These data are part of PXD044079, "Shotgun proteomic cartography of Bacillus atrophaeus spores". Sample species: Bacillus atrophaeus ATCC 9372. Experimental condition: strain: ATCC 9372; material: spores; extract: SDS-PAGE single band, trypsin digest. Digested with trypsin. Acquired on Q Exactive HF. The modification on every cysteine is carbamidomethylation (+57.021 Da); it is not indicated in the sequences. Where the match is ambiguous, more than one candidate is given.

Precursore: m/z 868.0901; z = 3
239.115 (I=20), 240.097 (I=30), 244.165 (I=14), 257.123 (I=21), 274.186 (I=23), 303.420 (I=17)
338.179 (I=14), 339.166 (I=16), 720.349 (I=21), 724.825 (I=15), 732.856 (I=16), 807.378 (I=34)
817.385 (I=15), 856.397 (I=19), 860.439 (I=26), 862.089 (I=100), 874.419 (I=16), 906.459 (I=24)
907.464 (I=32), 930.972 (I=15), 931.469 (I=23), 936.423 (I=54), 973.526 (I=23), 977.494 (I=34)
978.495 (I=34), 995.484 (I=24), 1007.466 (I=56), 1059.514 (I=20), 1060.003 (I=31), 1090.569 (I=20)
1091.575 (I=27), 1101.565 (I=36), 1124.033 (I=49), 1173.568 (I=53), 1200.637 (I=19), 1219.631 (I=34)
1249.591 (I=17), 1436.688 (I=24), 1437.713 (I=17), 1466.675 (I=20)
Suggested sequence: QQVEEQINRLDELAESSTEEVR [0.99]
PTMs: none
Precursor mass error: -1.3 ppm
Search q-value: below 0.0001
Source protein: Aminopyrimidine aminohydrolase (BATR1942_03470, A0ABM5LUY6)
Species: Bacillus atrophaeus
Residues whose order the peaks leave open: E5-Q6, N8-D11, E12-L13, S17-E20, V21-R22
Interpreted peaks:
862.089,prec-H2O+++
1007.466,y9
936.423,y8
1173.568,y20++
1124.033,y19++
807.378,y7
240.097,b2-NH3
931.469,y16++ M+1
274.186,y2
257.123,b2
720.349,y6
239.115,b2-H2O
1059.514,y18++
1249.591,y11
732.856,b12-H2O++
339.166,b3-NH3
874.419,y15++
930.972,y16++
338.179,b3-H2O